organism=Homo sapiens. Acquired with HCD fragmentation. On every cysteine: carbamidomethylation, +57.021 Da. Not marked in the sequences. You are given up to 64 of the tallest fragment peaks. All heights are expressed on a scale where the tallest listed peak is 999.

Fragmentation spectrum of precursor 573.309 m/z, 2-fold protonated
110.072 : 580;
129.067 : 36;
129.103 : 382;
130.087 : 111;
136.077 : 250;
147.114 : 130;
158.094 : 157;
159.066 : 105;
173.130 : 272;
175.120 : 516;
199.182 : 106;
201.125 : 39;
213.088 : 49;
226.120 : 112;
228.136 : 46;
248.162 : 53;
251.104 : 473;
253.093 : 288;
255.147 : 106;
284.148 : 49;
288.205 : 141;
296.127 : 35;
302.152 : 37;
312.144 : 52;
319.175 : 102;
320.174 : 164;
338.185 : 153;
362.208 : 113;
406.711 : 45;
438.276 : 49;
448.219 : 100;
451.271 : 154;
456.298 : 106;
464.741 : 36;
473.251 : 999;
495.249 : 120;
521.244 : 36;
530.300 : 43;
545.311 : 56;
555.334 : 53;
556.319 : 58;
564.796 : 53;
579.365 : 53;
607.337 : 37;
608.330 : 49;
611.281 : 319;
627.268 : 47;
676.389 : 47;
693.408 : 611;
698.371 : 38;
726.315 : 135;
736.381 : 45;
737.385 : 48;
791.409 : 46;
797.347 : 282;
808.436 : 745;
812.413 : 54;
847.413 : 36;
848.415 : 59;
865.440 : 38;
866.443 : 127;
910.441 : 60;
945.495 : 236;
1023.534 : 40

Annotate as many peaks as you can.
{"175.120": "y1 +R", "288.205": "y2 +I", "451.271": "y3 +Y", "579.365": "y4 +K", "693.408": "y5 +N", "808.436": "y6 +D", "945.495": "y7 +H", "473.251": "y7++", "201.125": "b2 +SL", "338.185": "b3 +H", "158.094": "y1-NH3", "791.409": "y6-NH3", "464.741": "y7-NH3++", "320.174": "b3-H2O", "173.130": "a2", "564.796": "precursor-NH3++", "253.093": "internal HD", "110.072": "imm H", "136.077": "imm Y"}

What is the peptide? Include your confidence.
1) SLHDNKYIR, probability 0.99

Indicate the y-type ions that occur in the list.
y1, y2, y3, y4, y5, y6 and y7.

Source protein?
WD repeat-containing protein 82 (WDR82, Q6UXN9), residues 93 to 101.

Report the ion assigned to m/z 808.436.
m/z 808.436 = y6; the last 6 residues (DNKYIR), charge 1+.